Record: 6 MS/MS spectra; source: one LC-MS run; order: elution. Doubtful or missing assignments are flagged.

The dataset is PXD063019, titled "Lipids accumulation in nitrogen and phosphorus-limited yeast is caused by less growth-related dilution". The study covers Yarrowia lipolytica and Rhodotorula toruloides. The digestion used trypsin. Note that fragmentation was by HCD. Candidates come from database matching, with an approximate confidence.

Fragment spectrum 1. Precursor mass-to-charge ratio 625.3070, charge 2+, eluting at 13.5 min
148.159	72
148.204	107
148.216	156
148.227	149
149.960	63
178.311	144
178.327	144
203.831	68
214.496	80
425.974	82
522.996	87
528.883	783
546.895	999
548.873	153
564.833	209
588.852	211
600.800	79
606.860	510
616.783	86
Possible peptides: no confident match
Measured neutral mass: 1248.599 Da

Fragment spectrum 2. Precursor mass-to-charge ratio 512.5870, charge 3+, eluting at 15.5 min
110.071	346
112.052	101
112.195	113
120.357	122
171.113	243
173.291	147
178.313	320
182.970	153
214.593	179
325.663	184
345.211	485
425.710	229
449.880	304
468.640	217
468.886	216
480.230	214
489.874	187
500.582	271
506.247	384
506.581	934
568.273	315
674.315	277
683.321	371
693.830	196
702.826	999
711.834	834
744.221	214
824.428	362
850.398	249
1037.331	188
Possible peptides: none found
Measured neutral mass: 1534.739 Da

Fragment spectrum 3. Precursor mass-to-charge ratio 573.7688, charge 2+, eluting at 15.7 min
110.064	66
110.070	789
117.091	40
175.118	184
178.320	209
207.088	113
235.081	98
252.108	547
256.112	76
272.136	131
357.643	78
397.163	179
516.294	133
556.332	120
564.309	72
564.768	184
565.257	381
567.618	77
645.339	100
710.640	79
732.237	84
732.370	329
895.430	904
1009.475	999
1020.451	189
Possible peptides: {"HNYSEGGINR": 0.98}
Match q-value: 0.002
Measured neutral mass: 1145.523 Da
Stretches of unproven order: G6-N9
Ions assigned:
ion	m/z
H immonium	110.070
y1	175.118
b2-NH3	235.081
b2	252.108
y2-NH3	272.136
b3-H2O	397.163
y5	516.294
precursor-H2O^2	564.768
precursor-NH3^2	565.257
y6	645.339
y7	732.370
y8	895.430
y9	1009.475

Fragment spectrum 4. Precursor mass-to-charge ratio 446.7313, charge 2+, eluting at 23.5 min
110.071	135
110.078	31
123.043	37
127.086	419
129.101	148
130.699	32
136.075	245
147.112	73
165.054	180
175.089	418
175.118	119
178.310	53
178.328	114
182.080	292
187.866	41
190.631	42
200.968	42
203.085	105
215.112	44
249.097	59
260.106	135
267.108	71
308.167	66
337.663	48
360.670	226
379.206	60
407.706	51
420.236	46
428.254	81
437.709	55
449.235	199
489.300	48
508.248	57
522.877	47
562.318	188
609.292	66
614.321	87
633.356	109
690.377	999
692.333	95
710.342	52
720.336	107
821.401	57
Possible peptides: {"AMGALGGTSK": 0.95}
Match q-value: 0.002
Measured neutral mass: 891.448 Da
Stretches of unproven order: A1-M2, G6-S9
Ions assigned:
ion	m/z
y1-H2O	129.101
y1	147.112
a2	175.089
b2	203.085
b3	260.106
y5	449.235
y6	562.318
y7	633.356
y8	690.377

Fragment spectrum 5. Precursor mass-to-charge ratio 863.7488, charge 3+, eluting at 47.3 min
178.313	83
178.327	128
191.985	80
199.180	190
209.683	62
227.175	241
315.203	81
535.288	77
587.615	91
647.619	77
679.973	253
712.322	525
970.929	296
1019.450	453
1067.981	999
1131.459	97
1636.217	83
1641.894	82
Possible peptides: {"ILLDPPPPSASSAASGSHDETDEPAK": 0.60}
Measured neutral mass: 2588.225 Da
Ions assigned:
ion	m/z
a2	199.180
b2	227.175
y3	315.203
y20^2	970.929
y21^2	1019.450
y22^2	1067.981

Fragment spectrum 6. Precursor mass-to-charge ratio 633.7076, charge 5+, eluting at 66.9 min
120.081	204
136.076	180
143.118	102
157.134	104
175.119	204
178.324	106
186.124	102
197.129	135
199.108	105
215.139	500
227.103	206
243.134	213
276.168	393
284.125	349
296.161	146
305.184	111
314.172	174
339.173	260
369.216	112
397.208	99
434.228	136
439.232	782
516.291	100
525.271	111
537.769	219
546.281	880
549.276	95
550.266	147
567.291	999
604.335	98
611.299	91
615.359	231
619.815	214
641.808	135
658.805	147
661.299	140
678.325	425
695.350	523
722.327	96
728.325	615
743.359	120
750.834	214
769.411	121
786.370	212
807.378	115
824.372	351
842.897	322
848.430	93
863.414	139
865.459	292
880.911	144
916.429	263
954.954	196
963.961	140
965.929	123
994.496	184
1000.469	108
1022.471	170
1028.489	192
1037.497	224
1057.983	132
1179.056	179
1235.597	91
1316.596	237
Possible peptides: none found
Measured neutral mass: 3163.502 Da